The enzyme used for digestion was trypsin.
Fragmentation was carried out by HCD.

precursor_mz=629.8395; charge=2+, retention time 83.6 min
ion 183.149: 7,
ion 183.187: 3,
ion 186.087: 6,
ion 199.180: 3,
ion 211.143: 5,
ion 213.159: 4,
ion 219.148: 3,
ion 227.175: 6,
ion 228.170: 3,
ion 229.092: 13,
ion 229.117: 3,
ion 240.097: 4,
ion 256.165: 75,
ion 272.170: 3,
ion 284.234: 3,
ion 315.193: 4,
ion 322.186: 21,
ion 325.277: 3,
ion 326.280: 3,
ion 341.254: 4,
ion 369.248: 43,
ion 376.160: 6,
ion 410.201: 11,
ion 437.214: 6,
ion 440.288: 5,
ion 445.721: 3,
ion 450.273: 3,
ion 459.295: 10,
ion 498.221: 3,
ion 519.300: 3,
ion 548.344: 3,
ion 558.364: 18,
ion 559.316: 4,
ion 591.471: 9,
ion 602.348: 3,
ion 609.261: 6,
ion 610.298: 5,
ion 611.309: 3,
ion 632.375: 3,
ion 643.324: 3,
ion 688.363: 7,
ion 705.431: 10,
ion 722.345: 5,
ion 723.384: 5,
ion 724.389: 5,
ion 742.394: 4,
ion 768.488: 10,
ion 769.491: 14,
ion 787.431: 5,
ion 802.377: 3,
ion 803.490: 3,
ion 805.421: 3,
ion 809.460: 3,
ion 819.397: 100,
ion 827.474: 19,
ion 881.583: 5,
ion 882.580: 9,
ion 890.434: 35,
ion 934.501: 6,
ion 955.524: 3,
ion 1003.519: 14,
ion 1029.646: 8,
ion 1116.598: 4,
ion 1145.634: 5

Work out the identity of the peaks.
322.19 y2, 437.21 y3, 609.26 y5, 722.35 y6, 819.40 y7, 410.20 y7 2+, 890.43 y8, 445.72 y8 2+, 1003.52 y9, 1116.60 y10, 256.17 b2, 369.25 b3, 440.29 b4, 802.38 y7-NH3, 228.17 a2, 341.25 a3, 183.15 internal-PL-CO, 199.18 internal-LL-CO, 211.14 internal-PL, 227.18 internal-LL, 498.22 internal-PLGDD

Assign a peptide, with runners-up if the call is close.
- [+43.0058]-VLLAPLGDDFR: 99%

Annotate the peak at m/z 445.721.
Peak m/z 445.721 -> y8 2+: the last 8 residues (APLGDDFR), charge 2+.